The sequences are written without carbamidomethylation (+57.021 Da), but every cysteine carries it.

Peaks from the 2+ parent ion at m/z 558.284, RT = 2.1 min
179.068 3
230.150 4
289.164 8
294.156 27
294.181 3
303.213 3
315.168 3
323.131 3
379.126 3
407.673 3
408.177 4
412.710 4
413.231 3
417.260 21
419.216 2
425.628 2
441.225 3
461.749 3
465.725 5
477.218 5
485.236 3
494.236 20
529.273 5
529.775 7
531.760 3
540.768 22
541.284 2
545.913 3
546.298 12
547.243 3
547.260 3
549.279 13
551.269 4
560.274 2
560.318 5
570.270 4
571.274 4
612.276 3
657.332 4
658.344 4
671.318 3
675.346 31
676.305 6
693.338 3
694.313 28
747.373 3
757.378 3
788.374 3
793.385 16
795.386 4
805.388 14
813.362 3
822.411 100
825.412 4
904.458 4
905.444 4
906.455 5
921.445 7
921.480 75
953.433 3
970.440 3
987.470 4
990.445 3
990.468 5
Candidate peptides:
#1 GHVFEENRK (very strong)
Modified residues: none
Formula: C48H74N16O15
Calculated mass: 1114.5520 Da
Intensity explained: 58%
Neutral mass: 1114.553 Da
Order not shown by the fragments: none
Annotation:
- 303.213: y2
- 417.260: y3
- 546.298: y4
- 675.346: y5
- 822.411: y6
- 921.480: y7
- 529.775: y8^2+
- 294.156: b3
- 441.225: b4
- 570.270: b5
- 813.362: b7
- 485.236: b8^2+
- 529.273: y4-NH3
- 657.332: y5-H2O
- 805.388: y6-NH3
- 904.458: y7-NH3
- 413.231: a4
- 549.279: precursor-H2O^2+

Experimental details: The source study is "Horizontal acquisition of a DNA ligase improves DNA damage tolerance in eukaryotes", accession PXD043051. Organism of origin: Adineta vaga. Sample details: material: whole animal soluble protein extract. Enzymatic digestion was performed using trypsin. The mass spectrometer used for acquisition was timsTOF Pro.